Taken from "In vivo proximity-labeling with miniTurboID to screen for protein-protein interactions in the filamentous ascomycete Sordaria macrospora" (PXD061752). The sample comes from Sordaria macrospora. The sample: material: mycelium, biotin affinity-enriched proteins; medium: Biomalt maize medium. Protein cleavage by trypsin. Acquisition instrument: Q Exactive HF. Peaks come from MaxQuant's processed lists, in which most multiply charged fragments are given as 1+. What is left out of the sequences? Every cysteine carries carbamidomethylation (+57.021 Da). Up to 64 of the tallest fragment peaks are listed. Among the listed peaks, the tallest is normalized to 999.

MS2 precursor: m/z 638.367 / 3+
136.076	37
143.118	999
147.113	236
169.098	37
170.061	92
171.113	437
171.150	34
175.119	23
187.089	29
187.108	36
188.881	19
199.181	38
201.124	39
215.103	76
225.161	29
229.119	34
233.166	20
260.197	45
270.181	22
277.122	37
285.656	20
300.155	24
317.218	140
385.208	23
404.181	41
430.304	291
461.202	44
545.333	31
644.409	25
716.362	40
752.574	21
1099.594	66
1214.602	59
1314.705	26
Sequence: AVVDLSNRPFAVVDLGLK
Match probability: 99%
Modified residues: none | Chemical formula: C87H145N23O25 | Monoisotopic mass: 1912.0782 Da | Explained intensity: 78% | Source protein: Imidazoleglycerol-phosphate dehydratase (SMACR_03994, A0A8S8ZKN6) | Species: Sordaria macrospora | Precursor neutral mass: 1912.079 Da | Residues the ladder does not order: A1-V2, L5-F10, A11-V13
What each peak is:
136.076	37 [unassigned]
143.118	999 [a2]
147.113	236 [y1]
169.098	37 [unassigned]
170.061	92 [unassigned]
171.113	437 [b2]
171.150	34 [unassigned]
175.119	23 [unassigned]
187.089	29 [unassigned]
187.108	36 [int. VD-CO]
188.881	19 [unassigned]
199.181	38 [unassigned]
201.124	39 [int. LS]
215.103	76 [int. VD]
225.161	29 [unassigned]
229.119	34 [int. DL]
233.166	20 [unassigned]
260.197	45 [y2]
270.181	22 [b3]
277.122	37 [unassigned]
285.656	20 [unassigned]
300.155	24 [unassigned]
317.218	140 [y3]
385.208	23 [b4]
404.181	41 [unassigned]
430.304	291 [y4]
461.202	44 [unassigned]
545.333	31 [y5]
644.409	25 [unassigned]
716.362	40 [unassigned]
752.574	21 [unassigned]
1099.594	66 [b10]
1214.602	59 [unassigned]
1314.705	26 [unassigned]